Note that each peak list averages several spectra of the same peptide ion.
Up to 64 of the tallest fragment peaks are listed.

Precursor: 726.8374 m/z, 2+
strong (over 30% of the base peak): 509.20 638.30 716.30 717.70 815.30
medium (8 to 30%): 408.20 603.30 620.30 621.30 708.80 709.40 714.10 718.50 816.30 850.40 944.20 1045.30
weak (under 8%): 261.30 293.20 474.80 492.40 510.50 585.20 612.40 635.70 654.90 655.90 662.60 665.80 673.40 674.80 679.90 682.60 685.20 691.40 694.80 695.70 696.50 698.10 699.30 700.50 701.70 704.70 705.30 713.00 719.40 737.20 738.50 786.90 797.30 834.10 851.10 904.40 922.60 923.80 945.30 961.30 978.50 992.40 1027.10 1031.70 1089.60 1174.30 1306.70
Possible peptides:
* Q(pyro)AYEQLVETM(ox)NK | high, 99%
Mods: cyclisation to pyroglutamate on Q1 and oxidation on M10
Formula: C62H97N15O23S
Theoretical neutral mass: 1451.6602 Da
Matched intensity: 63%
Organism: Schizosaccharomyces pombe
Order not shown by the fragments: Q1-E4, M10-K12
Labelled peaks:
815.30: b7
638.30: y5
716.30: b6
717.70: p-H2O++
509.20: y4
850.40: y7
816.30: b7 isotope
1045.30: b9
408.20: y3
620.30: y5-H2O
603.30: b5
978.50: y8
699.30: b6-NH3
585.20: b5-H2O
797.30: b7-H2O

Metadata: This one is from Schizosaccharomyces pombe. Ions fragmented via CID. Fragments were measured at unit resolution, so match them within 0.5 m/z.